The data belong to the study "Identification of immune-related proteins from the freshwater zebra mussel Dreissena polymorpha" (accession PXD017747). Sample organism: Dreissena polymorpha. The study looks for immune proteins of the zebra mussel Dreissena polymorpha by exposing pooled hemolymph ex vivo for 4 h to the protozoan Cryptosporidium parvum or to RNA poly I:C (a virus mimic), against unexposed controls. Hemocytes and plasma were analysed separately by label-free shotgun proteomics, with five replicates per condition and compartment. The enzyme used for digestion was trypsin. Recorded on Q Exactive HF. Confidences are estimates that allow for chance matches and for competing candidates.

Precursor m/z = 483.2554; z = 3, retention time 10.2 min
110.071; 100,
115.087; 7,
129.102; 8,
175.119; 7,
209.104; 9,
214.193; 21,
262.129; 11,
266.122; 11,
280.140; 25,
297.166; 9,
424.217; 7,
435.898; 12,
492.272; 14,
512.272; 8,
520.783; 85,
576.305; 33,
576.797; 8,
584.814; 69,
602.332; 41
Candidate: AAHQGPAGRPSSVGR (confidence 0.90)
Monoisotopic mass: 1446.7440 Da; Precursor mass error: +0.3 ppm; Matched intensity: 81%; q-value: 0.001; Taxon: Dreissena polymorpha; Measured neutral mass: 1446.744 Da
Peak annotations: 110.071 is Imm-H, 115.087 is a_2, 175.119 is y_1, 209.104 is int AH, 262.129 is b_3-H2O, 266.122 is int HQ, 280.140 is b_3, 435.898 is y_13³⁺, 492.272 is y_10²⁺, 512.272 is y_11-NH3²⁺, 520.783 is y_11²⁺, 576.305 is y_12-NH3²⁺, 584.814 is y_12²⁺